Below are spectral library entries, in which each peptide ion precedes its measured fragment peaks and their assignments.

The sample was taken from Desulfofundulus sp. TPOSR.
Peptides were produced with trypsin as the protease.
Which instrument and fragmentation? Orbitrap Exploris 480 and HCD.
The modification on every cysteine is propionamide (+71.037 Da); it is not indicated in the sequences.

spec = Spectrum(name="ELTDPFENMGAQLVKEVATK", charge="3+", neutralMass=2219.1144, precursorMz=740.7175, moz=[129.103,147.114,197.129,215.140,217.083,217.134,225.125,243.135,245.129,248.163,308.162,319.200,326.174,374.173,423.190,441.202,488.214,572.844,587.979,588.316,675.412,676.407,694.887,695.387,750.904,759.402,759.913,774.476,832.941,833.446,872.967,873.461,881.478,881.971,887.565,939.490,990.003,1143.670,1144.689,1389.763], rel_int=[8.6,6.5,18.8,63.4,15.0,12.1,15.8,19.8,9.4,8.9,8.0,11.3,13.6,10.1,10.0,8.0,6.5,8.4,10.5,50.9,11.7,7.4,8.4,15.2,6.5,11.6,19.2,7.8,7.0,26.7,9.5,11.8,24.3,100.0,6.9,14.5,17.2,13.9,11.9,6.7], ann=["y1-H2O","y1","","a2","","","b2-H2O","b2","","y2","","y3","b3-H2O","int. PFE","","b4-H2O","int. PFEN","","","","y6","","y13++","","y14-NH3++","y14++","","y7","y15++","","y16-NH3++","y16-NH3++ 13C","y16++","","y8","","","y11","",""])
Confidence: 0.99

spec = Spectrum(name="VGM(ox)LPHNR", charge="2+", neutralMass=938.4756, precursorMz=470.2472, moz=[110.072,120.049,129.103,147.113,157.098,173.129,175.120,186.088,201.125,205.065,227.105,233.134,240.136,244.130,244.168,262.142,289.165,304.135,318.151,318.682,325.226,360.203,388.714,392.200,417.219,420.713,426.224,438.251,502.191,506.250,523.276,636.356,639.254,719.399,738.315,739.332,776.425,783.391,840.424,841.414], rel_int=[9.3,3.1,9.8,4.7,5.6,11.5,7.1,2.4,2.7,9.0,3.3,5.5,6.5,2.5,3.6,5.6,6.1,23.4,2.7,4.6,2.4,2.3,6.4,2.8,2.2,18.3,5.4,14.1,3.8,3.7,100.0,19.8,3.8,4.4,9.0,4.2,10.1,3.2,11.0,2.9], ann=["immonium H","","a2","","b2","","y1","","","int. GM(ox)","","","b3-CH4SO","","","y4++","y2","b3","int. GM(ox)L","y5++","","y6-CH4SO++","y7-CH4SO++","y6++","b4","y7++","y3","parent-CH4SO++","","y4-NH3","y4","y5","","y6-CH4SO","","","y7-CH4SO","y6","y7",""])
Confidence: 0.99

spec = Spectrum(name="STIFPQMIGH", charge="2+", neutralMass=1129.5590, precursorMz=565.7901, moz=[120.081,129.103,157.134,159.114,175.119,185.129,187.109,189.088,201.124,213.100,226.119,244.130,284.162,302.173,341.672,357.162,393.226,457.225,470.241,504.299,504.793,508.255,509.258,605.324,605.823,607.322,654.855,655.359,682.338,689.870,698.370,698.874,755.416,777.432,778.431,829.408,878.479,879.479,1007.564,1008.579], rel_int=[15.4,64.7,100.0,33.3,16.3,63.7,19.9,19.9,16.9,13.0,24.4,12.6,54.8,14.0,25.8,18.9,31.9,11.5,14.6,12.4,13.9,21.4,22.8,25.9,36.4,20.7,11.1,23.0,84.0,13.9,36.2,89.4,51.2,38.3,48.8,30.3,33.7,66.4,12.7,14.2], ann=["immonium F","","","","","","","b2","","y2","","","b3-H2O","b3","y6++","int. PQM","","y4","","","","","","","","","","","y6","","","","","","","y7","","","",""])
Confidence: 0.99

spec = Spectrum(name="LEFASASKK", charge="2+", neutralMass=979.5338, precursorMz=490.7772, moz=[102.055,120.081,129.103,136.076,143.082,147.114,173.129,175.120,191.086,191.119,197.130,215.140,216.137,219.081,219.114,243.135,249.162,261.157,275.207,359.170,362.241,369.713,390.205,425.229,433.279,434.233,447.220,520.310,560.306,576.292,591.348,674.393,705.334,720.406,738.417,760.421,761.426,849.450,867.459,868.412], rel_int=[4.6,12.2,11.6,8.0,15.7,4.8,2.3,3.6,11.1,2.6,2.7,60.3,8.2,5.2,3.0,44.9,5.3,5.6,4.6,2.4,7.2,9.3,4.9,11.1,4.9,4.3,3.9,25.6,4.6,5.0,30.4,2.6,17.4,4.3,100.0,4.3,9.9,6.2,26.2,16.0], ann=["immonium E","immonium F","y1-H2O","","","y1","","","","int. FA-CO","","a2","int. SK","","int. FA","b2","","","y2","","y3","y7++","b3","y8-H2O++","y4","y8++","","y5","","","y6","","","y7-H2O","y7","","","y8-H2O","y8",""])
Confidence: 0.99